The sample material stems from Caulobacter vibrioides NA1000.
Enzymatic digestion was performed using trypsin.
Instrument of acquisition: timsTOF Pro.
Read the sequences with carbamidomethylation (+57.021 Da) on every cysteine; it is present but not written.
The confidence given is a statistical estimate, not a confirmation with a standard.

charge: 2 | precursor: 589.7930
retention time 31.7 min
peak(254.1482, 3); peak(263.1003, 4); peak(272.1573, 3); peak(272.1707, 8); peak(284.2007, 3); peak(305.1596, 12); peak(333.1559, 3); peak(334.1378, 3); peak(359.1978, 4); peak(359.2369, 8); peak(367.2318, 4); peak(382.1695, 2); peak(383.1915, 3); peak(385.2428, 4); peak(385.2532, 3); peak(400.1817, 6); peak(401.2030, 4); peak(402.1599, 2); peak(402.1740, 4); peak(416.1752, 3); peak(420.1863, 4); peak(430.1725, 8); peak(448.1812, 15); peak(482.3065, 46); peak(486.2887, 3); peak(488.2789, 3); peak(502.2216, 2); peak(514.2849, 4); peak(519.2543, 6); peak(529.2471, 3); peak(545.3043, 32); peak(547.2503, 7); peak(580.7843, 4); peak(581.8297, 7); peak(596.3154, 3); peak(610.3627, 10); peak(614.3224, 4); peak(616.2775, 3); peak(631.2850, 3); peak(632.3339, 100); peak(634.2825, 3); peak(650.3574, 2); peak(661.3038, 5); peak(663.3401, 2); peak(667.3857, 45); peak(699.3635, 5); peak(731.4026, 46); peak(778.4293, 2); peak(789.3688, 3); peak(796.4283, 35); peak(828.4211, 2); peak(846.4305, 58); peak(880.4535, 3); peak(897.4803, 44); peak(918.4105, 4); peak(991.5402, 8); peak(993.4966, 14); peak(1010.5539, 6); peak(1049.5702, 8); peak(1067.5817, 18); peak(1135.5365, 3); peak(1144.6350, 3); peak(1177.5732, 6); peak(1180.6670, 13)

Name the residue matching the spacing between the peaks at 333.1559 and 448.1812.
The residue matching the gap of 115.0253 is aspartate (D), residue mass 115.0269.

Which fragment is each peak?
y3 = 359.2369 | y4 = 488.2789 | y5 = 545.3043 | y6 = 632.3339 | y7 = 731.4026 | y8 = 846.4305 | y9 = 993.4966 | b4 = 333.1559 | b5 = 448.1812 | b6 = 547.2503 | b7 = 634.2825 | y6-H2O = 614.3224 | y8-H2O = 828.4211 | b5-H2O = 430.1725 | b7-H2O = 616.2775 | a4 = 305.1596 | a5 = 420.1863 | a6 = 519.2543 | parent-H2O++ = 580.7843 | internal FD = 263.1003 | internal AFD = 334.1378

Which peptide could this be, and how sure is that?
GGAFDVSGEIAR
Estimated confidence: 0.99

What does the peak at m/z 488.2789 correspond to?
m/z: 488.2789 | Ion: y4 | Description: the last 4 residues (EIAR), charge 1+